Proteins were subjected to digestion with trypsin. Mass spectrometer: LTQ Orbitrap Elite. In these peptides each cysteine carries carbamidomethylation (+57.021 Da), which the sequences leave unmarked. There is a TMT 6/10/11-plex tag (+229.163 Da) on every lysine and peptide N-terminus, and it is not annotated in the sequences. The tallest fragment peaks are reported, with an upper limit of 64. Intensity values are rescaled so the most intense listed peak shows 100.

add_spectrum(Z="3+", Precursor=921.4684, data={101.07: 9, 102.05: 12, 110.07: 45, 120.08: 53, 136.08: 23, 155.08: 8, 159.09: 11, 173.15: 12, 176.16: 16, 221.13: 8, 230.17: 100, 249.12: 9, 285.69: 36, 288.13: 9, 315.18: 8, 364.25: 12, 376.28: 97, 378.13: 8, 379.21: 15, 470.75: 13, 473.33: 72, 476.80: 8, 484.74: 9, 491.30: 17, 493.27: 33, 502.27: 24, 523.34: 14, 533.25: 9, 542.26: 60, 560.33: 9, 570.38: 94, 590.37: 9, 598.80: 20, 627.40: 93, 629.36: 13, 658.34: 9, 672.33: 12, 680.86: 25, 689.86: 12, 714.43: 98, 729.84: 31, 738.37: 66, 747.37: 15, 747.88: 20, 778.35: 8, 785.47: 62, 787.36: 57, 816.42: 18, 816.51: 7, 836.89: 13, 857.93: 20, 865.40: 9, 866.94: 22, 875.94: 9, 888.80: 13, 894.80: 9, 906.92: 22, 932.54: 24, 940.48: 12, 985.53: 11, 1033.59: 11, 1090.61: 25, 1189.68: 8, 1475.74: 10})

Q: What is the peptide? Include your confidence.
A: SSRS[+79.9663]QLDLFDDVGTFASGPPK - 85% or S[+79.9663]SRSQLDLFDDVGTFASGPPK - 10%

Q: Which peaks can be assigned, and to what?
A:
230.17,tag ion
714.43,y5
376.28,y1
570.38,y3
627.40,y4
473.33,y2
738.37,b11-98^2
785.47,y6
542.26,b7^2
787.36,b11^2
120.08,Imm-F
285.69,y3^2
493.27,b7-98^2
729.84,b10^2
1090.61,y9
680.86,b10-98^2
932.54,y7
906.92,b14-18^2
866.94,b14-98^2
598.80,b8^2
379.21,b5-98^2
836.89,b12^2
888.80,precursor-98^3
629.36,b4-98
940.48,b15-98^2
672.33,b9^2
985.53,b7-98
1033.59,y8
1475.74,b11-98
865.40,b13^2
101.07,Imm-Q
249.12,int. TF
533.25,b7-18^2
560.33,b3
484.74,b6^2
378.13,int. FDD
778.35,b11-18^2
1189.68,y10
221.13,int. TF-28
315.18,b4-98^2
155.08,int. GP

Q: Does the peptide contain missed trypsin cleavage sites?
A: Missed cleavage count: 1; located after R3.

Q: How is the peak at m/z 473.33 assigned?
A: The peak at m/z 473.33 is assigned to y2, which represents the last 2 residues (PK), charge 1+.

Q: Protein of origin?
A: ADP-ribosylation factor GTPase-activating protein 2 (Arfgap2, Q3MID3), residues 336 to 356; number of other genes with the same peptide: 1.